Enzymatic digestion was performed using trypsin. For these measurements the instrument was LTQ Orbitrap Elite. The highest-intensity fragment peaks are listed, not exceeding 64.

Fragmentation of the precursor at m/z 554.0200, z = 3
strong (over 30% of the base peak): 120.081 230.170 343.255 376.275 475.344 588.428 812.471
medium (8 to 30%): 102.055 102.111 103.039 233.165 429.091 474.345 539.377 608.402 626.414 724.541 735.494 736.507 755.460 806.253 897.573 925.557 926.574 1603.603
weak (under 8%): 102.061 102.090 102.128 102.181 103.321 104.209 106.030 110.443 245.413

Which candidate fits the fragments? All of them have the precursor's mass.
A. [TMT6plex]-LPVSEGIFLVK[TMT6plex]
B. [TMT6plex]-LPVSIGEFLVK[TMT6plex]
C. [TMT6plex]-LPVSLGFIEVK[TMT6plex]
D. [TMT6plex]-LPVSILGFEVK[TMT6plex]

Option A, [TMT6plex]-LPVSEGIFLVK[TMT6plex]. Matched b and y ion counts: 10 for A, 8 for B, 5 for C and 5 for D.

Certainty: 0.99
Ion assignments: b6 (812.471) | y2 (475.344) | immonium F (120.081) | y1 (376.275) | y3 (588.428) | b1 (343.255) | whole tag (230.170) | b7 (925.557) | y4 (735.494) | b3 (539.377) | b5 (755.460) | immonium E (102.055) | b4 (626.414) | b4-H2O (608.402)